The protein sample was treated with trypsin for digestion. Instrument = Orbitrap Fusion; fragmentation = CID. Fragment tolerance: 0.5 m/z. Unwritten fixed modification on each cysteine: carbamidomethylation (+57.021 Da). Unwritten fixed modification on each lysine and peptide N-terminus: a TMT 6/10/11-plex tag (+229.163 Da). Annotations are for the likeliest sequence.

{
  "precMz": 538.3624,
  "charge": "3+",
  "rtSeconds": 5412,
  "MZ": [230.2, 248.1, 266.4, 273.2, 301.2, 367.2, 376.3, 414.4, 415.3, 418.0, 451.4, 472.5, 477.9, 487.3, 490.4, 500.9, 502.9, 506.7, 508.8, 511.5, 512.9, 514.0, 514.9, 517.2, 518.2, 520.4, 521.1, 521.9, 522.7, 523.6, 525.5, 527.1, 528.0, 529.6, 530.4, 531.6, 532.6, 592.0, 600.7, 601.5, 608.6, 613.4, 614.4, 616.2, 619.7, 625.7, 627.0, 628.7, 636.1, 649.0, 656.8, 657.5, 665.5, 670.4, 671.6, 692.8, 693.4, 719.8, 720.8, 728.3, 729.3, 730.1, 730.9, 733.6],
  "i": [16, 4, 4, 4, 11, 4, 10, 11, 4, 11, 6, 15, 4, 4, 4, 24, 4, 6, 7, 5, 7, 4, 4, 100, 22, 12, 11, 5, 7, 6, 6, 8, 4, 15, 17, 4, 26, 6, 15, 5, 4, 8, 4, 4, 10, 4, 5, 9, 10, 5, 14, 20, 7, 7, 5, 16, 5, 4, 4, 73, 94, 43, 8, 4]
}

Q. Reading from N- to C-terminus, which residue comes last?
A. Lysine (K).

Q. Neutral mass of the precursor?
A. (m/z − 1.00728) × 3 = 1612.065 Da.

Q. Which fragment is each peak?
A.
376.3,y1 +K
733.6,y2 +K
472.5,y4 2+ +PL
500.9,y5 2+ +G
600.7,y7 2+ +QA
656.8,y8 2+ +L
301.2,b1 +A
414.4,b2 +L
613.4,b4 +QA
670.4,b5 +G
619.7,b8 2+ +PLK
273.2,a1
532.6,parent-H2O 3+
415.3,b2 13C
614.4,b4 13C

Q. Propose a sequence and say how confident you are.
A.
#1 ALQAGPLKK | almost certain, 99%

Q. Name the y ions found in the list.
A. y1, y2, y4, y5, y7 and y8.

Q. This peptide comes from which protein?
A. Proline-rich protein 11 (PRR11, Q96HE9), residues 213 to 221.

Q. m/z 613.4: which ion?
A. m/z 613.4 represents b4, namely the first 4 residues (ALQA), charge 1+.